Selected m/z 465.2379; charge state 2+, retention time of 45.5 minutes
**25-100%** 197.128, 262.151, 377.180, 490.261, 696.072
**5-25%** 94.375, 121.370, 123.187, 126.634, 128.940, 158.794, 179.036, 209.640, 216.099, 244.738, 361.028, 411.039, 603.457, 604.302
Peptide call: (-17.03)-QITNLDSR
Estimated confidence: secure
Precursor mass error: -0.2 ppm; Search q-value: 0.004; Order not fixed by the main ion series: Q1-T3, S7-R8
Fragment assignments:
a2: 197.128
int. TN: 216.099
y2: 262.151
y3: 377.180
y4: 490.261
y5: 604.302

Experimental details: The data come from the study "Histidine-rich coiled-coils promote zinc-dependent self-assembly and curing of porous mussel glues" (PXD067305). The analysed material came from Mytilus edulis. Enzyme used for proteolysis: trypsin. Data were collected on Orbitrap Fusion.